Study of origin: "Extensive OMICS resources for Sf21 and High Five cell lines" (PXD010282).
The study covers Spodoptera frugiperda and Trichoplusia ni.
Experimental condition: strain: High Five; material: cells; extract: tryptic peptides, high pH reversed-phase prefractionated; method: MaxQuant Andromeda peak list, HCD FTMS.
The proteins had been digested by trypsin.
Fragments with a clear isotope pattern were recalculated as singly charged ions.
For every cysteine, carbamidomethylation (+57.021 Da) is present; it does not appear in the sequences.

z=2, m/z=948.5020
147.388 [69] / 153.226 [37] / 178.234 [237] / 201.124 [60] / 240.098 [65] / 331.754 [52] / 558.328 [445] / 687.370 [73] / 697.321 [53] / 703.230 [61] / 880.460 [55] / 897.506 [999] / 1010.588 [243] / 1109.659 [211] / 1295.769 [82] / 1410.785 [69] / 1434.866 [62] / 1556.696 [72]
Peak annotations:
y5: 558.33
y6: 687.37
y8: 897.51
y9: 1010.59
y10: 1109.66
y12: 1295.77
y13: 1410.79
a2: 201.12
Leading candidate: EVEQDSVVLPIEPNSLK (90%)
Calculated monoisotopic mass: 1894.9888 Da
Precursor mass error: +0.4 ppm
Backbone bonds with an ion: 7 of 16
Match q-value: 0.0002
Protein's organism: Trichoplusia ni
Residues whose order the peaks leave open: E1-Q4, S6-V7, P10-I11, P13-K17